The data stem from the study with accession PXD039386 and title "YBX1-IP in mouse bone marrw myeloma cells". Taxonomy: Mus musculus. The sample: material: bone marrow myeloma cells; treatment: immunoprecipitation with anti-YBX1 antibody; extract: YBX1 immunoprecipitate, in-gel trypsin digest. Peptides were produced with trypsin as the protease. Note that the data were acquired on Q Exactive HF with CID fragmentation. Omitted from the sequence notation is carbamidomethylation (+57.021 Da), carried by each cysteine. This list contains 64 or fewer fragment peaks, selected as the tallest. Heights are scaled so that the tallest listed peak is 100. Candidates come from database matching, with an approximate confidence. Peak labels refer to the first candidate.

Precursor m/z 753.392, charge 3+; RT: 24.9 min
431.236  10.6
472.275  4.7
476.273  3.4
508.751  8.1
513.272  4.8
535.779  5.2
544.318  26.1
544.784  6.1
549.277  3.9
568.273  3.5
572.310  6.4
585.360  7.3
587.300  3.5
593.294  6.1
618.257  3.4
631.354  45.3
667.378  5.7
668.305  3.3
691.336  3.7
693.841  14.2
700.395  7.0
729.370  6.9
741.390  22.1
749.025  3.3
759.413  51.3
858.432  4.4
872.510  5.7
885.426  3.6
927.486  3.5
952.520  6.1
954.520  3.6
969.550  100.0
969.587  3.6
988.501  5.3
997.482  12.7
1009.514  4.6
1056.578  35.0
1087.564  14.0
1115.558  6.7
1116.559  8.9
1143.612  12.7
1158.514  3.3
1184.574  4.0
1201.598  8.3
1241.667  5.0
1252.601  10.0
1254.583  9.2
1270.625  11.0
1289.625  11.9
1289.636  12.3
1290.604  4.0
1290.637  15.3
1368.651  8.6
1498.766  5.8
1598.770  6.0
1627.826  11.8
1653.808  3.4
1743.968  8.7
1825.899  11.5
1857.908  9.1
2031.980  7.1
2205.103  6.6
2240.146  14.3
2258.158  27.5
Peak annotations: 431.24 is y3+ +QQR | 544.32 is y4+ +L | 631.35 is y5+ +S | 759.41 is y6+ +Q | 969.55 is y8+ +PL | 1056.58 is y9+ +S | 1143.61 is y10+ +S | 572.31 is y10++ | 472.28 is b4+ | 585.36 is b5+ +I | 700.40 is b6+ +D | 508.75 is b9++ +NN[+0.9840]S | 1115.56 is b10+ +V | 1289.63 is b12+ +SS | 693.84 is b13++ +P | 1627.83 is b15+ +LQ | 741.39 is y6-H2O+ | 952.52 is y8-NH3+ | 476.27 is y8-H2O++ | 885.43 is y16-NH3++ | 549.28 is b10-H2O++ | 1184.57 is b11-H2O+ | 593.29 is b11-NH3++ | 1368.65 is b13-H2O+ | 1087.56 is a10+ | 2258.16 is p+ | 667.38 is int. PLQSLQ | 1116.56 is b10+ isotope | 1290.64 is b12+ isotope
ID: LKETIDNN[+0.9840]SVSSPLQSLQQR (possible); alternatively LKETIDN[+0.9840]NSVSSPLQSLQQR (possible)
From protein: Eukaryotic translation initiation factor 3 subunit E (Eif3e, P60229); Residues: 192-211; Species: Mus musculus; Neutral mass: 2257.154 Da